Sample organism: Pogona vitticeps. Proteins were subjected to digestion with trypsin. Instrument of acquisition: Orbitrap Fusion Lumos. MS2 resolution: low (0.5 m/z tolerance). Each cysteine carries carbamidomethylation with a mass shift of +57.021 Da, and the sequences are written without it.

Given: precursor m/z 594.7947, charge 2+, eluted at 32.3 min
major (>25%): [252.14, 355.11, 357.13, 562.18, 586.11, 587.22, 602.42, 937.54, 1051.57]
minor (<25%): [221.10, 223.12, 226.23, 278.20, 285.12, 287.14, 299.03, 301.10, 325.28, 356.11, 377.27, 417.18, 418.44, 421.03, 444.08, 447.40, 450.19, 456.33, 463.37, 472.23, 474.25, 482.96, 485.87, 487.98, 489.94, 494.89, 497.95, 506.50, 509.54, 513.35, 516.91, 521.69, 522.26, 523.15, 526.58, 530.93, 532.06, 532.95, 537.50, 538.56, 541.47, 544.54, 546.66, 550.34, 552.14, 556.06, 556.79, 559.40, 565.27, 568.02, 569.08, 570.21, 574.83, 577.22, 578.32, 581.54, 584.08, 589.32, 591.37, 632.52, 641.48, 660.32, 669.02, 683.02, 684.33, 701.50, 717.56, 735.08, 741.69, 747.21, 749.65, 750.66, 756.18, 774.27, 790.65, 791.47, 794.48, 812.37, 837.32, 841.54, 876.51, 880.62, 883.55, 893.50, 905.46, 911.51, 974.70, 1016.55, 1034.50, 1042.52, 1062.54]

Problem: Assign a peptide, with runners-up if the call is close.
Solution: HNGYDPKVMK
Confidence: firm, 99%

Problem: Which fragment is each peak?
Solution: 278.20 is y2; 377.27 is y3; 602.42 is y5; 937.54 is y8; 1051.57 is y9; 526.58 is y9++; 252.14 is b2; 472.23 is b4; 587.22 is b5; 684.33 is b6; 812.37 is b7; 911.51 is b8; 1042.52 is b9; 1034.50 is y9-NH3; 570.21 is b5-NH3; 794.48 is b7-H2O; 893.50 is b8-H2O; 586.11 is precursor-H2O++

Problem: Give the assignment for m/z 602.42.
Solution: Ion y5 is the peak at m/z 602.42: the last 5 residues (PKVMK), charge 1+.

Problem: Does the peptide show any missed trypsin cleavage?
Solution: 1 skipped, after K7.

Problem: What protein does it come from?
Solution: Creatine kinase S-type, mitochondrial (CKMT2, A0A6J0TID5), residues 131 to 140.